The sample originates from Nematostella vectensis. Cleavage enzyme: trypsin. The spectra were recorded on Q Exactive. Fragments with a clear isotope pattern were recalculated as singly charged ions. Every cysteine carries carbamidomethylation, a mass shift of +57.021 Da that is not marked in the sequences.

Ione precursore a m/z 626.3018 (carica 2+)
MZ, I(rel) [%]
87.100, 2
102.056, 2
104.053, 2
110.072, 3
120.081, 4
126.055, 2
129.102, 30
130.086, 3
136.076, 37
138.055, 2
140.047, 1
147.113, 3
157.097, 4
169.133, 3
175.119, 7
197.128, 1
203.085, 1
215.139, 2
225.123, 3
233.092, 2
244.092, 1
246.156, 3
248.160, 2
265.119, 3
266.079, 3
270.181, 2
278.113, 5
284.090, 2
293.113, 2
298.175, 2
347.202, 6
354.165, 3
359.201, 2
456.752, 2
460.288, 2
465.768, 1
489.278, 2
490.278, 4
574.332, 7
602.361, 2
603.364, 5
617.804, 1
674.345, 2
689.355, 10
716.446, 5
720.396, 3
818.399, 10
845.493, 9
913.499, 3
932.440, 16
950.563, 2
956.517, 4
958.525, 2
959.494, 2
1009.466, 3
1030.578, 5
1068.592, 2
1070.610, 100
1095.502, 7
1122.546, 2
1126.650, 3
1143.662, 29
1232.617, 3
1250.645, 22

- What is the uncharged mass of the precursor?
  With 1.00728 as the proton mass, (m/z − 1.00728) × 2 = 1250.589 Da.

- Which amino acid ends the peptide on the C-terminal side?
  Arginine, written R.

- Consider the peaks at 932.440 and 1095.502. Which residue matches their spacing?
  Gap of 163.062 observed, consistent with residue mass 163.063 for tyrosine (Y).

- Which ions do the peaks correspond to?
  175.119 is y1 +R, 246.156 is y2 +A, 347.202 is y3 +T, 460.288 is y4 +L, 574.332 is y5 +N, 689.355 is y6 +D, 818.399 is y7 +E, 932.440 is y8 +N, 1095.502 is y9 +Y, 157.097 is b2 +GV, 129.102 is a2, 102.056 is imm. E, 136.076 is imm. Y

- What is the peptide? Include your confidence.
  GVYNEDNLTAR (secure)

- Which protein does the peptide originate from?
  MICOS complex subunit MIC60 (NEMVEDRAFT_v1g50774, A7SYX7), residues 406 to 416.

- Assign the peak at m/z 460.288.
  At m/z 460.288: y4, corresponding to the last 4 residues (LTAR), charge 1+.